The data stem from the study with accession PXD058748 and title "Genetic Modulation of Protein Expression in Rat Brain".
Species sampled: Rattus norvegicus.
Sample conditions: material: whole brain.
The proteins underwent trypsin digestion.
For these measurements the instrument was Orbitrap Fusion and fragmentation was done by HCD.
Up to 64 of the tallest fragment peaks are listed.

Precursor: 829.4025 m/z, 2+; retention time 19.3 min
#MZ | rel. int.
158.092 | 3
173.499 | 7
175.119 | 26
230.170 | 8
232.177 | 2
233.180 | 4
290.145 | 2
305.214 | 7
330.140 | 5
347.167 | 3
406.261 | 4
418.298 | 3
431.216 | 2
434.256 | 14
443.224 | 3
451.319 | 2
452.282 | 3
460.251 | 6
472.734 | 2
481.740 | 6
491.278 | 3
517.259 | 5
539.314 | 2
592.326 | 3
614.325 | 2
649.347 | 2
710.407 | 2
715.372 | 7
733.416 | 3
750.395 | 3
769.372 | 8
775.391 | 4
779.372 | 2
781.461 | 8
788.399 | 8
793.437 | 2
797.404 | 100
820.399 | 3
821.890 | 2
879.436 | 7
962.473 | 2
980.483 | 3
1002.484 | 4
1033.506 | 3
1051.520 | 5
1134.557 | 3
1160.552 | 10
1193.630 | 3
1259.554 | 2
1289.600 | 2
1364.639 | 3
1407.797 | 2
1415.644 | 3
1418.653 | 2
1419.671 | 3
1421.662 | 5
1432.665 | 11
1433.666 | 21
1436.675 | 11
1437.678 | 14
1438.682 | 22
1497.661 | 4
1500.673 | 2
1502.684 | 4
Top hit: (+304.21)-EGTGTETAM(+15.99)IGDR (confidence 99%)
Modified residues: a TMTpro tag on the N-terminus and oxidation on M9 | Matched intensity: 55% | Protein: Peptidyl-prolyl cis-trans isomerase FKBP4 (Fkbp4, Q9QVC8) | Residues whose order the peaks leave open: none
Assigned peaks:
y1: 175.119
y2: 290.145
y3: 347.167
y4: 460.251
y7: 779.372
b1: 434.256
b2: 491.278
b3: 592.326
b4: 649.347
b5: 750.395
b6: 879.436
b7: 980.483
b8: 1051.520
y1-NH3: 158.092
y3-NH3: 330.140
y4-NH3: 443.224
y6-CH4SO: 614.325
y7-CH4SO: 715.372
y10-CH4SO: 1002.484
y12-CH4SO: 1160.552
b7-H2O: 962.473
b8-H2O: 1033.506
b9-CH4SO: 1134.557
a1: 406.261
precursor-CH4SO++: 797.404
precursor-H2O++: 820.399
tag ion: 305.214